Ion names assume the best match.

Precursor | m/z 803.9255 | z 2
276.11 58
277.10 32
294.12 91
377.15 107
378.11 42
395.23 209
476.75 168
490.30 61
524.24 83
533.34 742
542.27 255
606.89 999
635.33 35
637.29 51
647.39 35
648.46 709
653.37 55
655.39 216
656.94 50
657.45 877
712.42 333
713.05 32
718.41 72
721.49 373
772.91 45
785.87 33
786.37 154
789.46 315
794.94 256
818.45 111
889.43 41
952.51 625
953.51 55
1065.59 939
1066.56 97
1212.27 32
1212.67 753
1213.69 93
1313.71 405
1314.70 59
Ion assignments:
294.12 y2
395.23 y3
542.27 y4
655.39 y5
818.45 y6
889.43 y7
647.39 b3
718.41 b4
789.46 b5
952.51 b6
1065.59 b7
1212.67 b8
1313.71 b9
276.11 y2-H2O
377.15 y3-H2O
524.24 y4-H2O
637.29 y5-H2O
794.94 parent-H2O++
953.51 b6 13C
1066.56 b7 13C
1213.69 b8 13C
1314.70 b9 13C
Proposed peptide: [TMTpro]-NLDAAYLFTQF
Confidence: firm, 99%
Modified residues: a TMTpro tag on the N-terminus; Calculated monoisotopic mass: 1605.8363 Da; Cleavages seen: 7 of 10; From protein: Maltose/maltodextrin ABC transporter, substrate binding periplasmic protein MalE (KY5_2223, A0A291Q685); Protein positions: 325-335; Cleavage: one end was not made by the enzyme; Residues whose order the peaks leave open: N1-D3, Q10-F11

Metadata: The sample comes from Streptomyces formicae. The sample: material: whole-cell biomass; medium: SFM agar; time: 5 days growth. Protease: trypsin. Instrument and fragmentation method: Orbitrap Eclipse, CID. Fragments were measured at unit resolution, so match them within 0.5 m/z.